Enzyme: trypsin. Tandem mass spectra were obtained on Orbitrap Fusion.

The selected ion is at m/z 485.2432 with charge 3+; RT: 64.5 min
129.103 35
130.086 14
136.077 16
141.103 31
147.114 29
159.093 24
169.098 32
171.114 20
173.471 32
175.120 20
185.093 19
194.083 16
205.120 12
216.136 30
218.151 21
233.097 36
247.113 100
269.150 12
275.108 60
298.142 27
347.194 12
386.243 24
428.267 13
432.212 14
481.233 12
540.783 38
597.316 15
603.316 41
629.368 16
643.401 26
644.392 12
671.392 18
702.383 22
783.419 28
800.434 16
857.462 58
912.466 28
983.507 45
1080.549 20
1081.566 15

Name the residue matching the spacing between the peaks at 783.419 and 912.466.
Peak-to-peak difference 129.047; matches glutamate (E), residue mass 129.043.

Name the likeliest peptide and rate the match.
LC[Carboxymethyl]VPAEWIHEAK
Probability: 99%

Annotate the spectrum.
147.114	y1
218.151	y2
347.194	y3
783.419	y6
912.466	y7
983.507	y8
1080.549	y9
540.783	y9++
275.108	b2
129.103	y1-H2O
130.086	y1-NH3
247.113	a2
298.142	int(PAE)
159.093	immonium W

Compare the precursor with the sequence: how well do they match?
From the calculated m/z, 485.2430, an error of +0.4 ppm follows.

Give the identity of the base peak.
m/z 247.113 is identified as a2, representing the first 2 residues (LC), charge 1+, minus CO.